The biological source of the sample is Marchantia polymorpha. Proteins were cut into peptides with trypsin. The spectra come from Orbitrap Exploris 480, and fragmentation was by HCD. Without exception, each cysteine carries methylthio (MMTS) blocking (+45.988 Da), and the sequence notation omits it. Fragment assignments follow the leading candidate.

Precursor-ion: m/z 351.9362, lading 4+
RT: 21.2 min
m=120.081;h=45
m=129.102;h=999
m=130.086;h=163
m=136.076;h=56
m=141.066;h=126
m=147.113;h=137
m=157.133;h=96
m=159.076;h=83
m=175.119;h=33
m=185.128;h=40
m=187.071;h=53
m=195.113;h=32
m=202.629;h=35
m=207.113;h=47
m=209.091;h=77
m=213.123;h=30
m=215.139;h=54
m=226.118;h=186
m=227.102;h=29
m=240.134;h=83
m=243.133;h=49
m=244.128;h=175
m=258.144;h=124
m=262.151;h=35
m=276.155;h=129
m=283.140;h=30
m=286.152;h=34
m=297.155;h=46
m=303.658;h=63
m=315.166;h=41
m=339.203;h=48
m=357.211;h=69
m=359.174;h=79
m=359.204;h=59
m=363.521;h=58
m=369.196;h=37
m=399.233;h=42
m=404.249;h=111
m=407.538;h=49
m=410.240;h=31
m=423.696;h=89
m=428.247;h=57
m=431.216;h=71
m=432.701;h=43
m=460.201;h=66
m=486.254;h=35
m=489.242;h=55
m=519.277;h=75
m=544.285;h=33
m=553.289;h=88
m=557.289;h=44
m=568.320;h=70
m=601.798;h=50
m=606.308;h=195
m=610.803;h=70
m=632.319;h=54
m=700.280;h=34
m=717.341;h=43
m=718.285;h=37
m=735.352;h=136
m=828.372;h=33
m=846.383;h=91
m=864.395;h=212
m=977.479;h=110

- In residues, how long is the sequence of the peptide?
  Peptide length = 12 residues.

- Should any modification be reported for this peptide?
  No, there is none to report.

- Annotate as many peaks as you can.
  147.11	y1 +K
276.16	y2 +E
404.25	y3 +K
202.63	y3++
519.28	y4 +D
606.31	y5 +S
303.66	y5++
735.35	y6 +E
864.40	y7 +E
432.70	y7++
977.48	y8 +I
489.24	y8++
553.29	y9++ +K
369.20	y9+++
610.80	y10++ +D
407.54	y10+++
431.22	y11+++ +A
185.13	b2 +LA
428.25	b4 +DK
129.10	y1-H2O
130.09	y1-NH3
258.14	y2-H2O
717.34	y6-H2O
359.17	y6-H2O++
846.38	y7-H2O
423.70	y7-H2O++
544.29	y9-H2O++
601.80	y10-H2O++
410.24	b4-H2O
157.13	a2
159.08	int AD-CO
187.07	int AD
215.14	int IE-CO
243.13	int IE
244.13	int DK
315.17	int ADK
357.21	int DKI
460.20	int ESDK
486.25	int DKIE

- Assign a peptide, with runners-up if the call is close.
  LADKIEESDKEK
Match confidence: firm